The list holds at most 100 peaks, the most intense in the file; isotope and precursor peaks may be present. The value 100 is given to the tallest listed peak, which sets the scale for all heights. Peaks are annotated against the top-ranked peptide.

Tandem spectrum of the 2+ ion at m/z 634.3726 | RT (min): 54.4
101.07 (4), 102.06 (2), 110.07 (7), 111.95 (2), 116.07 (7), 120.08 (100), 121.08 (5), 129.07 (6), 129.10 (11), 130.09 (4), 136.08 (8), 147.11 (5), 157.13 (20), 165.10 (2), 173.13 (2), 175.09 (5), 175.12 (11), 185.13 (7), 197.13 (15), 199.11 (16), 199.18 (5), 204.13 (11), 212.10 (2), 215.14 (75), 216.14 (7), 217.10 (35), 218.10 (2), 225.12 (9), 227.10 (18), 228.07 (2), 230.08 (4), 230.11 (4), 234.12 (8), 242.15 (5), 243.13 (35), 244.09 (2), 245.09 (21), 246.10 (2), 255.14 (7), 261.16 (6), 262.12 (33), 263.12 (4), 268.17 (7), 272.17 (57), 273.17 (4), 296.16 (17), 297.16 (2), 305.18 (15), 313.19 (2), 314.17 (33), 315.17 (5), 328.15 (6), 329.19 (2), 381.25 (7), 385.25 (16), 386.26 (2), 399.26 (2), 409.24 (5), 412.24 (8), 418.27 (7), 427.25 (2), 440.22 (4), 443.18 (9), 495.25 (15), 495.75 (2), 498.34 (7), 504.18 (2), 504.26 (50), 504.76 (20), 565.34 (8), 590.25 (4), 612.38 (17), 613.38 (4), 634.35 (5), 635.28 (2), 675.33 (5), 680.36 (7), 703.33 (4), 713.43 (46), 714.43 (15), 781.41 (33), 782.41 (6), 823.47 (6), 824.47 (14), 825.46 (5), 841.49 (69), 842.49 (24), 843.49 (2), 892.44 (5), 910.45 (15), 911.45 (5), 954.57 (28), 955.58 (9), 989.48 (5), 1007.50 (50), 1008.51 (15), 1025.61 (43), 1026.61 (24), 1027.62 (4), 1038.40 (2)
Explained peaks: [(101.07, "Q immonium"), (102.06, "a1"), (157.13, "internal-IA-CO"), (175.12, "y1"), (185.13, "internal-IA"), (212.10, "internal-QT-H2O"), (215.14, "a2"), (216.14, "a2 M+1"), (225.12, "b2-H2O"), (230.11, "internal-QT"), (242.15, "internal-IQ"), (243.13, "b2"), (255.14, "y2-NH3"), (272.17, "y2"), (273.17, "y2 M+1"), (296.16, "b3-H2O"), (297.16, "b3-H2O M+1"), (313.19, "internal-AIQ"), (314.17, "b3"), (315.17, "b3 M+1"), (385.25, "y3"), (386.26, "y3 M+1"), (399.26, "a4"), (409.24, "b4-H2O"), (412.24, "y7-H2O 2+"), (427.25, "b4"), (498.34, "y4"), (612.38, "y5"), (613.38, "y5 M+1"), (713.43, "y6"), (714.43, "y6 M+1"), (824.47, "y7-NH3"), (841.49, "y7"), (842.49, "y7 M+1"), (843.49, "y7 M+2"), (954.57, "y8"), (955.58, "y8 M+1"), (1025.61, "y9"), (1026.61, "y9 M+1"), (1027.62, "y9 M+2")]
Match: EIAIQTNLLPR (99%)
Mods: none
Elemental formula: C56H98N16O17
Calculated monoisotopic mass: 1266.7296 Da
Matched intensity: 49%
Cleavages seen: 9 of 10
Source protein: Podocalyxin (PODXL, A0ABI7WQR9)
Position in protein: 432-442
Protein's organism: Felis catus
Measured neutral mass: 1266.731 Da
Probable co-eluting peptide: FNPETDFLTGK/2 at m/z 634.81, with y1 147.11, y2 204.13, b2 262.12, y3 305.18, y4 418.27, y5 565.34, y6 680.36, y7 781.41, y8 910.45, y9 1007.50

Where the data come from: Source species: Felis catus. Conditions of this sample: strain: domestic short hair; material: kidney; health: AA amyloidosis with renal failure; setting: animal shelter. The digest was prepared with trypsin. The measurements used Q Exactive as the mass spectrometer and HCD for fragmentation.